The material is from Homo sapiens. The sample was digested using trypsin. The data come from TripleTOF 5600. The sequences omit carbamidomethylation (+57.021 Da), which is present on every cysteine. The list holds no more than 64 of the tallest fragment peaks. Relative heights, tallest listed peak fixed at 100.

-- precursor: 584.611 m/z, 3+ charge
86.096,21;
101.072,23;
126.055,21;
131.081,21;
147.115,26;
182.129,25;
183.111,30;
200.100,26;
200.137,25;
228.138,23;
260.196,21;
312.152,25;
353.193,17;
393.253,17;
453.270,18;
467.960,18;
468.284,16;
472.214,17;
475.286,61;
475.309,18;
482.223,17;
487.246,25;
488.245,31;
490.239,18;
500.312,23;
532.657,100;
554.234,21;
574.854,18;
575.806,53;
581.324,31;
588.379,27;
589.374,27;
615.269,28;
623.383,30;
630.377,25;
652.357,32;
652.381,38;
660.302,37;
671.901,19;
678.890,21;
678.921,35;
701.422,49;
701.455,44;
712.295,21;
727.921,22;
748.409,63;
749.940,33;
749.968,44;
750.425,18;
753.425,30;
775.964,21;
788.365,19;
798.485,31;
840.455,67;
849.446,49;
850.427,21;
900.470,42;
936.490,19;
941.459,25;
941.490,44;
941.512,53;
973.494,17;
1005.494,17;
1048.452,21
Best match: ASAQQENSSTCIGSAIK
Confidence: 0.99
Molecular formula: C69H118N22O29S; Calculated mass: 1750.8156 Da; Intensity explained: 22%; Backbone bonds with an ion: 8 of 16; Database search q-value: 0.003; Protein: CDKN2A-interacting protein (CDKN2AIP, Q9NXV6); Residues: 168-184; Taxon: Homo sapiens; Order not shown by the fragments: A1-E6, N7-S8, G13-A15
Fragment matches: y7 = 748.409; y5 = 475.286; y8 = 849.446; b6 = 615.269; y6 = 588.379; y1 = 147.115; imm. Q = 101.072; a2 = 131.081; imm. L/I = 86.096; y2 = 260.196; b7-NH3 = 712.295; y15-H2O^2 = 788.365; y9 = 936.490; y10-H2O = 1005.494